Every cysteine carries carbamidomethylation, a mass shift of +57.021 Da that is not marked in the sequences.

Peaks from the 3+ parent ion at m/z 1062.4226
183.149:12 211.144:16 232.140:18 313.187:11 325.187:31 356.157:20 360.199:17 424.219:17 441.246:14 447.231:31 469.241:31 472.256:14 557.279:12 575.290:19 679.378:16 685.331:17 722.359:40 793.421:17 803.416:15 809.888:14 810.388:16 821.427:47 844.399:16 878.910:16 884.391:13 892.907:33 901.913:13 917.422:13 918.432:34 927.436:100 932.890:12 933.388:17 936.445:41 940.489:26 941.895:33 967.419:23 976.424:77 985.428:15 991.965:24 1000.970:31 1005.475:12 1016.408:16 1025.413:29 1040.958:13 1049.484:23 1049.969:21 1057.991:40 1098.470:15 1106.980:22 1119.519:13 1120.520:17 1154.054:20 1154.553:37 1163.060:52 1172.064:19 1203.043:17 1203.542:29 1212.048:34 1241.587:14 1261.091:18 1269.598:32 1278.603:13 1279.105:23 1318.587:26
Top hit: AAIGSS(+79.97)PLNFPS(+79.97)S(+79.97)SQRQNS(+79.97)DVFQSQGR
Confidence in the match: low
Close rivals: AAIGS(+79.97)SPLNFPS(+79.97)S(+79.97)SQRQNS(+79.97)DVFQSQGR (very low); AAIGSS(+79.97)PLNFPS(+79.97)SS(+79.97)QRQNS(+79.97)DVFQSQGR (very low)
Localization is not certain.
Protein's organism: Saccharomyces cerevisiae
Observed mass: 3184.246 Da
Fragment matches (best match): 232.140: y2, 313.187: b4, 325.187: PLN internal, 360.199: y3, 447.231: y4, 469.241: b6-H3PO4, 472.256: PLNF internal, 557.279: y5-H2O, 575.290: y5, 679.378: b8-H3PO4, 722.359: y6, 793.421: b9-H3PO4, 803.416: y7-H2O, 809.888: y14-H3PO4++, 810.388: y14-H3PO4++ isotope, 821.427: y7, 936.445: y8, 940.489: b10-H3PO4, 1005.475: y9-H3PO4, 1025.413: y17-H3PO4++, 1119.519: y10-H3PO4, 1120.520: y10-H3PO4 isotope

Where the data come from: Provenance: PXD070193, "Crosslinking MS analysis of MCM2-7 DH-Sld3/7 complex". Sample organism: Saccharomyces cerevisiae. The digestion used trypsin. The spectra were recorded on Orbitrap Fusion Lumos.